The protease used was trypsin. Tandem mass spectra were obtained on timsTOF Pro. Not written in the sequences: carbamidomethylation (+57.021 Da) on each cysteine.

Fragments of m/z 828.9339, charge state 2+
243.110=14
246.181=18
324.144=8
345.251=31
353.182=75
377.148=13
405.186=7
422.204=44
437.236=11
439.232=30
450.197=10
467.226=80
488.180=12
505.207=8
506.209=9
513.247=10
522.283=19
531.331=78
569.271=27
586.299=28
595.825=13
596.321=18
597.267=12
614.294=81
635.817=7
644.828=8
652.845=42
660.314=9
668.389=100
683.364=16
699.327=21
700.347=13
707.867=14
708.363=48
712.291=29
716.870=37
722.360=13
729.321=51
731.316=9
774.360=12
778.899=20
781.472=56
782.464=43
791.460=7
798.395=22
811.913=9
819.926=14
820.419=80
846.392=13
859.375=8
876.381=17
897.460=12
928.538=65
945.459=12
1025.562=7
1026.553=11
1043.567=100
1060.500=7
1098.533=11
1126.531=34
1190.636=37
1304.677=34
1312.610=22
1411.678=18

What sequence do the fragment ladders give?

The uncharged mass of the precursor at m/z 828.9339 (2+) is 1655.853 Da.

y series, C-terminal residue first, counted from water plus a proton (19.018):
y2 246.181: +227.163 = perhaps K + V (order unknown)
y3 345.251: +99.070 = V
y4 531.331: +186.080 = W
y5 668.389: +137.058 = H
y6 781.472: +113.083 = L/I
y7 928.538: +147.066 = F
y8 1043.567: +115.029 = D
y9 1190.636: +147.069 = F
y10 1304.677: +114.041 = N
From the final y ion to the full peptide (MH+): 352.18 = a gap of unknown composition

b series from the N-terminal end, starting value H+ (1.007):
b ion 353.182: +352.175 = a gap of unknown composition
b ion 467.226: +114.044 = N
b ion 614.294: +147.068 = F
b ion 729.321: +115.027 = D
b ion 876.381: +147.060 = F
b ion 1126.531: +250.150 = perhaps H + L/I (order unknown)
b ion 1312.610: +186.079 = W
b ion 1411.678: +99.068 = V
The gap from the last b ion to the whole peptide (MH+, less water) is 227.17, which corresponds to perhaps K + V (order unknown)

Together the steps give [352.175 Da]NFDFLHWV[227.163 Da], with each open stretch written as its mass. I and L are not distinguished.

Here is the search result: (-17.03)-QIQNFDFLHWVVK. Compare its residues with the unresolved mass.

352.175 = (-17.03)-QIQ (calculated 352.175)
227.163 = VK (calculated 227.163)
Whole peptide: calculated 1655.846 Da, measured 1655.853.

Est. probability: 99%
Interpreted peaks:
243.110,internal-QN
246.181,y2
324.144,internal-HW
345.251,y3
353.182,b3
377.148,internal-NFD
439.232,a4
450.197,b4-NH3
467.226,b4
505.207,internal-QNFD
513.247,internal-DFLH
522.283,y8++
531.331,y4
586.299,a5
595.825,y9++
596.321,y9++ M+1
597.267,b5-NH3
614.294,b5
652.845,y10++
668.389,y5
707.867,y11-H2O++
708.363,y11-NH3++
712.291,b6-NH3
716.870,y11++
729.321,b6
781.472,y6
819.926,precursor-H2O++
820.419,precursor-NH3++
876.381,b7
928.538,y7
1025.562,y8-H2O
1043.567,y8
1098.533,a9
1126.531,b9
1190.636,y9
1304.677,y10
1312.610,b10
1411.678,b11